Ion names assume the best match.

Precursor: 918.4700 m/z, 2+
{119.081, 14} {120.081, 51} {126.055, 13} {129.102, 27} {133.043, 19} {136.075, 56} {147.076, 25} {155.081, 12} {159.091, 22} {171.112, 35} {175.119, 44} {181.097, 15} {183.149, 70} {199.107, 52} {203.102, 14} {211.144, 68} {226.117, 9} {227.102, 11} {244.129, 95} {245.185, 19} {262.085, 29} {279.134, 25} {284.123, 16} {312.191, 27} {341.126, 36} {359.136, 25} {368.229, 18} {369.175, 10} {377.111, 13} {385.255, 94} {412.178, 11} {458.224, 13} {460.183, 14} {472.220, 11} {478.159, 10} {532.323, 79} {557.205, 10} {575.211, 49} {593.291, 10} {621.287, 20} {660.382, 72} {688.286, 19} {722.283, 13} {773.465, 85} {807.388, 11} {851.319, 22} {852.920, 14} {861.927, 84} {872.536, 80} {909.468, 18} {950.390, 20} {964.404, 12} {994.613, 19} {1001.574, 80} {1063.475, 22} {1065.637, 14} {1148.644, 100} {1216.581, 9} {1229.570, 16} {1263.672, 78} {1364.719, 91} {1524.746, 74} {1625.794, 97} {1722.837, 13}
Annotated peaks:
y1 +R	175.119
y3 +PL	385.255
y4 +F	532.323
y5 +Q	660.382
y6 +I	773.465
y7 +V	872.536
y8 +E	1001.574
y9 +F	1148.644
y10 +D	1263.672
y11 +T	1364.719
y12 +C[Carbamidomethyl]	1524.746
y13 +T	1625.794
y14 +P	1722.837
y14^2+	861.927
b2 +IP	211.144
b3 +T	312.191
b4 +C[Carbamidomethyl]	472.220
b8	964.404
b9 +V	1063.475
y3-NH3	368.229
y14-H2O^2+	852.920
a2	183.149
precursor-H2O^2+	909.468
internal PT-CO	171.112
internal PT-H2O	181.097
internal PT	199.107
internal TC[Carbamidomethyl]	262.085
internal PTC[Carbamidomethyl]-H2O	341.126
internal PTC[Carbamidomethyl]	359.136
internal C[Carbamidomethyl]TD	377.111
internal PTC[Carbamidomethyl]T	460.183
internal TC[Carbamidomethyl]TD	478.159
internal PTC[Carbamidomethyl]TD	575.211
internal PTC[Carbamidomethyl]TDF	722.283
imm F	120.081
imm C(cam)	133.043
Candidate: IPTC[Carbamidomethyl]TDFEVIQFPLR 99%
Formula: C84H130N20O24S
Theoretical neutral mass: 1834.9288 Da
Intensity explained: 75%
Cleavages seen: 13 of 14
Observed mass: 1834.925 Da
Residues whose order the peaks leave open: P13-L14

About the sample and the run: Biological source: Homo sapiens. Recorded for this sample: material: urine; clinical group: healthy; extract: protein fraction (ultrafiltration retentate, digested); fraction: fraction 3-5; method: LC-MS/MS, Q Exactive. Tandem mass spectra were obtained by HCD.